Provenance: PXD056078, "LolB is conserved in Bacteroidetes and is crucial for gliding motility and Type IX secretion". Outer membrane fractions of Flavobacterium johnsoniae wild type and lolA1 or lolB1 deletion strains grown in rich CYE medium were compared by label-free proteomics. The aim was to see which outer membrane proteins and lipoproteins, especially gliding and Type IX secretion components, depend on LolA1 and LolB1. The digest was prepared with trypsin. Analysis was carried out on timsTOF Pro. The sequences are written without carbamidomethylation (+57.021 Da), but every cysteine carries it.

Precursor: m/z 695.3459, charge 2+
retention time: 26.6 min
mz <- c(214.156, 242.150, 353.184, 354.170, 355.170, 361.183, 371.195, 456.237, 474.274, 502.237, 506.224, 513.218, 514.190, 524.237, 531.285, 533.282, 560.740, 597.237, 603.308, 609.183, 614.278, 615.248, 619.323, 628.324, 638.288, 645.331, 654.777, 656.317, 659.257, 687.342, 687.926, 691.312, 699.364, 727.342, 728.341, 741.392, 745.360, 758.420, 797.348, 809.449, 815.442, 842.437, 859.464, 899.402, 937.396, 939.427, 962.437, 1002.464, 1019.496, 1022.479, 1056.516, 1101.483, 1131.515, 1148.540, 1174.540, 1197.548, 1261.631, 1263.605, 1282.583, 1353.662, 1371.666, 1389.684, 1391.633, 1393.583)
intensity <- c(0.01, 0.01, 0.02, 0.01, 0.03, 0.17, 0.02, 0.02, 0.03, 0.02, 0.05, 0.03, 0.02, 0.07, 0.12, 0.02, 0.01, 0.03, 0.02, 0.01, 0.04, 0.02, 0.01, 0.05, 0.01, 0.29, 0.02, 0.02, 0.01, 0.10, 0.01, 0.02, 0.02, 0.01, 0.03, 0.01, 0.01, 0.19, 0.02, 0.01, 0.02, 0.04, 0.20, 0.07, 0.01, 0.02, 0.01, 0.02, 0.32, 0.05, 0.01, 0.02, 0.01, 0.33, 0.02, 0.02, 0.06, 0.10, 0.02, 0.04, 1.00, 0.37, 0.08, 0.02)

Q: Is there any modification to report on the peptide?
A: None to report.

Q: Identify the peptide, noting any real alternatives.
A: {"QIECTINGIGER": 0.99}

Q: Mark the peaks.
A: 1389.68 is parent, 1148.54 is y10, 1019.50 is y9, 645.33 is y6, 859.46 is y8, 758.42 is y7, 361.18 is y3, 531.29 is y5, 899.40 is b8-17, 1261.63 is y11, 842.44 is y8-17, 728.34 is b6-17, 513.22 is b4-18, 474.27 is y4, 353.18 is b3-18, 1197.55 is b11-18, 1002.46 is y9-17, 514.19 is b4-17, 615.25 is b5-17, 371.20 is b3, 214.16 is a2, 1131.52 is y10-17, 242.15 is b2, 741.39 is y7-17, 745.36 is b6, 354.17 is b3-17, 727.34 is b6-18

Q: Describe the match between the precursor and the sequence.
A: Expected m/z 695.3432; deviation +3.9 ppm.